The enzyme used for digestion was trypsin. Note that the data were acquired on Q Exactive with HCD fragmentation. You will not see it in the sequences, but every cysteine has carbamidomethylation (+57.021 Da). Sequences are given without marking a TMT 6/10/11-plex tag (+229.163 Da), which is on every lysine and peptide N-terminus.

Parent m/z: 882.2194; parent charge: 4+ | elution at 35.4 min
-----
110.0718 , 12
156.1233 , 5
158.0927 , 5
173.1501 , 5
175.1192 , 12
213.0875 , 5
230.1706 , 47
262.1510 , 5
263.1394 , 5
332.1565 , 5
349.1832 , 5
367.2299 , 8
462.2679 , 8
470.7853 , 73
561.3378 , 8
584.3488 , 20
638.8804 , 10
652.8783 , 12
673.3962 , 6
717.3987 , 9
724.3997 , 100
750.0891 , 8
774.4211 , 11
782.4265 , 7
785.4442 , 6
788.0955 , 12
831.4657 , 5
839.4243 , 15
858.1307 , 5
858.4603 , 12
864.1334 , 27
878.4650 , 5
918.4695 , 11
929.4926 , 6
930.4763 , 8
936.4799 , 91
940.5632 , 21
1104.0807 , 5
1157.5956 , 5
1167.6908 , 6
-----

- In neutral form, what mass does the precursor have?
  Multiplying (m/z − 1.00728) by 4 gives a neutral mass of 3524.848 Da.

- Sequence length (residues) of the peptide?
  25 amino acid residues.

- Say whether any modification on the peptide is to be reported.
  Yes, the peptide is modified: deamidation on N19.

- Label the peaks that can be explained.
  110.0718 Imm-H; 158.0927 y1-NH3; 175.1192 y1; 213.0875 int. DP; 230.1706 whole tag; 262.1510 y2; 263.1394 int. YV; 332.1565 y3-NH3; 349.1832 y3; 367.2299 b1; 462.2679 y4; 470.7853 b4 2+; 561.3378 y5; 584.3488 b6 2+; 652.8783 b7 2+; 673.3962 b11 3+; 717.3987 b8 2+; 724.3997 y6; 774.4211 b9 2+; 788.0955 b15 3+; 839.4243 y7; 864.1334 b17 3+; 918.4695 y8-H2O; 936.4799 y8; 940.5632 b4; 1167.6908 b6

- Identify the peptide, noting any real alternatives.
  HKTDLNHENLKGGDDLDPN[Deamidated]YVLSSR
Confidence in the match: near certain

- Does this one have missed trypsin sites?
  2 altogether: after K2 and K11.